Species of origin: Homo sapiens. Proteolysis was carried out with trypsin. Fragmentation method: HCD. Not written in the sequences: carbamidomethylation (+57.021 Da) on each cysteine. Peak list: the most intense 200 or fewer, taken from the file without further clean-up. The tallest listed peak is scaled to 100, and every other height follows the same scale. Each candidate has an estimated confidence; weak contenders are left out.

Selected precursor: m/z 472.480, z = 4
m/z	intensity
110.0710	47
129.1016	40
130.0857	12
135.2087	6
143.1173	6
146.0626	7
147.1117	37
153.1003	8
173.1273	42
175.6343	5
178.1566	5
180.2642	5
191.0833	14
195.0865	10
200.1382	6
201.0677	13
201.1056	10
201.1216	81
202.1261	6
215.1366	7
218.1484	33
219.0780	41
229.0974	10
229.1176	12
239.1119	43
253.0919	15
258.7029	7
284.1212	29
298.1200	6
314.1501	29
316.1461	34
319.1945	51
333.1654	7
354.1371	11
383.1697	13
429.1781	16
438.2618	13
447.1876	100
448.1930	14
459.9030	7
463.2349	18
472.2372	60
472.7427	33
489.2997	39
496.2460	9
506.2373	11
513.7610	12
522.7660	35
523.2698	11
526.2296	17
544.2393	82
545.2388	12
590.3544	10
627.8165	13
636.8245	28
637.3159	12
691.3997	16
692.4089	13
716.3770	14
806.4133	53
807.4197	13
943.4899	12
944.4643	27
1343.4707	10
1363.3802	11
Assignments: 447.1876 is b(4) | 544.2393 is b(5) | 201.1216 is y(2)-NH3 | 806.4133 is y(8) | 319.1945 is y(3) | 110.0710 is immonium H | 239.1119 is int. TH | 219.0780 is b(2) | 129.1016 is y(1)-H2O | 489.2997 is y(5) | 147.1117 is y(1) | 522.7660 is y(10)(2+) | 316.1461 is int. SLD | 218.1484 is y(2) | 314.1501 is b(3)-H2O | 284.1212 is int. DPA | 636.8245 is y(12)(2+) | 463.2349 is y(9)-H2O(2+) | 526.2296 is b(5)-H2O | 691.3997 is y(7) | 429.1781 is b(4)-H2O | 253.0919 is int. HD | 448.1930 is b(4) isotope | 191.0833 is a(2) | 627.8165 is y(12)-H2O(2+) | 692.4089 is y(7) isotope | 807.4197 is y(8) isotope | 201.0677 is b(2)-H2O | 545.2388 is b(5) isotope | 513.7610 is y(10)-H2O(2+) | 229.1176 is int. LD | 130.0857 is y(1)-NH3 | 523.2698 is y(10)(2+) isotope | 354.1371 is int. THD | 215.1366 is int. LT | 202.1261 is y(2)-NH3 isotope | 200.1382 is y(2)-H2O
Best hit: MSLDPADLTHDTTGLTAK (0.99)
Molecular formula: C79H131N21O30S
Source protein: Neudesin (NENF, Q9UMX5)
Position in protein: 103-120
Residues the ladder does not order: M1-S2, L3-D4, D7-L8, T9-H10, G14-L15